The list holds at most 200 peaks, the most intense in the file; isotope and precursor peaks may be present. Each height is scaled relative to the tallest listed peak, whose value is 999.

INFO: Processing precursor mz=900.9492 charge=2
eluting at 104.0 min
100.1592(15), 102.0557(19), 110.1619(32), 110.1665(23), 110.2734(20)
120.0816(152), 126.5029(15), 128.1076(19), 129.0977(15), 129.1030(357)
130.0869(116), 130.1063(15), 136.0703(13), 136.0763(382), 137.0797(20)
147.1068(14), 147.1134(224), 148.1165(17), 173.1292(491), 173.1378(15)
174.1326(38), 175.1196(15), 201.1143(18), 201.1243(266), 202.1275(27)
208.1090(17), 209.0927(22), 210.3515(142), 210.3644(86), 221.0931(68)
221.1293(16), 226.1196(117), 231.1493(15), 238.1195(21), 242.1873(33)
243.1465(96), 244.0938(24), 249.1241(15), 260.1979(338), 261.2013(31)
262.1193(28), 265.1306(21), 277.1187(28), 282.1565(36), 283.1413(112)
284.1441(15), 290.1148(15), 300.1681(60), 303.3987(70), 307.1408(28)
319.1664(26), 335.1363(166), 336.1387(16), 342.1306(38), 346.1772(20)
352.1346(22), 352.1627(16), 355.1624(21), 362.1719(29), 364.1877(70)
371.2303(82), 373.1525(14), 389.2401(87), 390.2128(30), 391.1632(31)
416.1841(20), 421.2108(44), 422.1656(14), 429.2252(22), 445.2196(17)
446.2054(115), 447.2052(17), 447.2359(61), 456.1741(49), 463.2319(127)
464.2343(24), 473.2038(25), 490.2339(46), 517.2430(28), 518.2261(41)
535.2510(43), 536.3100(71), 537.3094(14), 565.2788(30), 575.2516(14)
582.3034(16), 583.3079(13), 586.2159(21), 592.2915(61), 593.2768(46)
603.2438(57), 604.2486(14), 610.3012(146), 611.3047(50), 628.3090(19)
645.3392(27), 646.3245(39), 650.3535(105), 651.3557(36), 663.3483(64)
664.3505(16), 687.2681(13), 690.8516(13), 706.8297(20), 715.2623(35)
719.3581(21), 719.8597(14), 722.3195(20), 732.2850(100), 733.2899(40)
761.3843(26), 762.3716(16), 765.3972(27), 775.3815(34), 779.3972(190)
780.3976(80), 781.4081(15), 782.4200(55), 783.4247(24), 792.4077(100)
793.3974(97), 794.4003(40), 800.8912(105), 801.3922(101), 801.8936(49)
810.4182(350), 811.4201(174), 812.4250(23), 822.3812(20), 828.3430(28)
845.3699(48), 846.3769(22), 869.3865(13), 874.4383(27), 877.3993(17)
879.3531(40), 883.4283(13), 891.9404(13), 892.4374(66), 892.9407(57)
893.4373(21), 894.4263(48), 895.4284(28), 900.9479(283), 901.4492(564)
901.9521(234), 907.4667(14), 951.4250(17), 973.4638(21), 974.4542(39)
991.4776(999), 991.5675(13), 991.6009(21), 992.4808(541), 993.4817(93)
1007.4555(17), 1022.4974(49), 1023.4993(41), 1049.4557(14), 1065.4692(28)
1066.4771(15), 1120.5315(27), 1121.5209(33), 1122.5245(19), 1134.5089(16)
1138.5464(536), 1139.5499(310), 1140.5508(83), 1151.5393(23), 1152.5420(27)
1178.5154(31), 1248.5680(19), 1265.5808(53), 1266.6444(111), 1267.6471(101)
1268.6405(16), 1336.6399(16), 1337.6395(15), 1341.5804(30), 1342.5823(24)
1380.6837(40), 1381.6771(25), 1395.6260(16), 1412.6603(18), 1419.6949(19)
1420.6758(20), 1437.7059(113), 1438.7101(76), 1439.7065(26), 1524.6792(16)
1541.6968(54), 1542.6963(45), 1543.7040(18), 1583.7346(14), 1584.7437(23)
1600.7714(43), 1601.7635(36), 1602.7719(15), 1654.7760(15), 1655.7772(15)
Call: SIYGNKFPDENFELK
Certainty: 99%
Modified residues: none
Elemental formula: C83H121N19O26
Theoretical neutral mass: 1799.8730 Da
Error: +6.0 ppm
Backbone bonds with an ion: 13 of 14
Observed mass: 1799.884 Da
Labelled peaks: 102.0557: immonium E; 120.0816: immonium F; 129.1030: y1-18; 130.0869: y1-17; 130.1063: y1-18 iso1; 136.0763: immonium Y; 137.0797: immonium Y iso1; 147.1134: y1; 148.1165: y1 iso1; 173.1292: a2; 174.1326: a2 iso1; 201.1243: b2; 202.1275: b2 iso1; 221.0931: int(YG); 242.1873: y2-18; 243.1465: int(NK); 244.0938: int(EN); 249.1241: int(FE-28); 260.1979: y2; 261.2013: y2 iso1; 262.1193: int(NF); 277.1187: int(FE); 300.1681: int(GNK); 335.1363: int(YGN); 336.1387: int(YGN) iso1; 342.1306: int(PDE); 346.1772: b3-18; 364.1877: b3; 371.2303: y3-18; 373.1525: int(ENF-18); 389.2401: y3; 390.2128: int(NKF); 391.1632: int(ENF); 421.2108: b4; 447.2359: int(GNKF); 456.1741: int(PDEN); 463.2319: int(YGNK); 464.2343: int(YGNK) iso1; 517.2430: b5-18; 518.2261: b5-17; 535.2510: b5; 536.3100: y4; 537.3094: y4 iso1; 603.2438: int(PDENF); 604.2486: int(PDENF) iso1; 645.3392: b6-18; 646.3245: b6-17; 650.3535: y5; 651.3557: y5 iso1; 663.3483: b6; 664.3505: b6 iso1; 690.8516: y11^2; 706.8297: b12^2; 719.3581: y12^2; 719.8597: y12^2 iso1; 732.2850: int(PDENFE); 733.2899: int(PDENFE) iso1; 761.3843: y6-18; 762.3716: y6-17; 779.3972: y6; 780.3976: y6 iso1; 781.4081: y6 iso2; 782.4200: a7; 783.4247: a7 iso1; 792.4077: b7-18; 793.3974: b7-17; 794.4003: b7-17 iso1; 800.8912: y13^2; 801.3922: y13^2 iso1; 801.8936: y13^2 iso2; 810.4182: b7; 811.4201: b7 iso1; 812.4250: b7 iso2; 877.3993: y7-17; 891.9404: precursor-18^2; 892.4374: precursor-17^2; 892.9407: precursor-17^2 iso1; 893.4373: precursor-17^2 iso2; 894.4263: y7; 895.4284: y7 iso1; 900.9479: precursor^2; 901.4492: precursor^2 iso1; 901.9521: precursor^2 iso2; 907.4667: b8; 973.4638: y8-18; 974.4542: y8-17; 991.4776: y8; 992.4808: y8 iso1; 993.4817: y8 iso2; 1022.4974: b9; 1023.4993: b9 iso1; 1120.5315: y9-18; 1121.5209: y9-17; 1122.5245: y9-17 iso1; 1134.5089: b10-17; 1138.5464: y9; 1139.5499: y9 iso1; 1140.5508: y9 iso2; 1151.5393: b10; 1152.5420: b10 iso1; 1248.5680: b11-17; 1265.5808: b11; 1266.6444: y10; 1267.6471: y10 iso1; 1268.6405: y10 iso2; 1380.6837: y11; 1381.6771: y11 iso1; 1395.6260: b12-17; 1412.6603: b12; 1419.6949: y12-18; 1420.6758: y12-17; 1437.7059: y12; 1438.7101: y12 iso1; 1439.7065: y12 iso2; 1524.6792: b13-17; 1541.6968: b13; 1542.6963: b13 iso1; 1543.7040: b13 iso2; 1583.7346: y13-17; 1584.7437: y13-17 iso1; 1600.7714: y13; 1601.7635: y13 iso1; 1602.7719: y13 iso2; 1654.7760: b14; 1655.7772: b14 iso1

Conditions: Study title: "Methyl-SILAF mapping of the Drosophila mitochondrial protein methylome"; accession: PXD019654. Source species: Drosophila melanogaster. Proteins were subjected to digestion with trypsin. Fragmentation technique: HCD.